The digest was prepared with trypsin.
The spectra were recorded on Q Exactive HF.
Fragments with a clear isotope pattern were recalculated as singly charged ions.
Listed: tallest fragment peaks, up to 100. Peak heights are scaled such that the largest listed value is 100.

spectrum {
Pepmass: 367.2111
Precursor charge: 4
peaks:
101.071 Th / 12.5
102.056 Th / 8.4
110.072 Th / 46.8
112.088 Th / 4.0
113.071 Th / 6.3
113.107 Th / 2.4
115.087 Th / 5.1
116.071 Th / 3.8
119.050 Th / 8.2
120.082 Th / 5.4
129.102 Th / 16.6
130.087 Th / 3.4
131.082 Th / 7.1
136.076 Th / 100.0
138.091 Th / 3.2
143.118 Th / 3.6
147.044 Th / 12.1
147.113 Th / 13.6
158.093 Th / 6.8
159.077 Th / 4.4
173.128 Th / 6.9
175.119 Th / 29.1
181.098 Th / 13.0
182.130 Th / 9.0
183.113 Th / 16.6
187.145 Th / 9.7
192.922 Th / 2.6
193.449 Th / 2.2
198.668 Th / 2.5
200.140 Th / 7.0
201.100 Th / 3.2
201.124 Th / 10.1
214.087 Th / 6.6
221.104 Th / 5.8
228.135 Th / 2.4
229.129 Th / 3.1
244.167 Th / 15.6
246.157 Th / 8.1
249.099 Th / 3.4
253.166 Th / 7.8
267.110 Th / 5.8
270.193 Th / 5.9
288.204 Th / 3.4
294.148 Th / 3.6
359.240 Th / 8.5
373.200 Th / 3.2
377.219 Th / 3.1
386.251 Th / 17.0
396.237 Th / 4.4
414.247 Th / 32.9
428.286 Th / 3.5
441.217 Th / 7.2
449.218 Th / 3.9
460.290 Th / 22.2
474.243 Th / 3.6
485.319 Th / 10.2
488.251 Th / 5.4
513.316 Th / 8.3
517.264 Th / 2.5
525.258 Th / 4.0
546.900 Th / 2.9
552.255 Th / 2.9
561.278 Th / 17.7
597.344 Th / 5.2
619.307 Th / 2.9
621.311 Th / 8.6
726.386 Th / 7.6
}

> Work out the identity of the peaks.
ion	m/z
y1 +R	175.12
y2 +A	246.16
y3 +L	359.24
y4 +T	460.29
y5 +H	597.34
y6 +E	726.39
b2 +LR	270.19
b4 +GS	414.25
b5 +V	513.32
y1-NH3	158.09
y2-NH3	229.13
b2-NH3	253.17
b4-H2O	396.24
a4	386.25
a5	485.32
immonium Q	101.07
immonium E	102.06
immonium H	110.07
immonium R-NH3	112.09

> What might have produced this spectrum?
LRGSVQVEHTLAR
Match confidence: 99%

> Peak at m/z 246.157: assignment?
The peak at m/z 246.157 is y2: the last 2 residues (AR), charge 1+.

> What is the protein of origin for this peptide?
Isocitrate lyase (iclB, Q0K9J7), residues 35 to 47.

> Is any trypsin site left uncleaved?
The count is 1, after R2.

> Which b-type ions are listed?
b2, b4 and b5.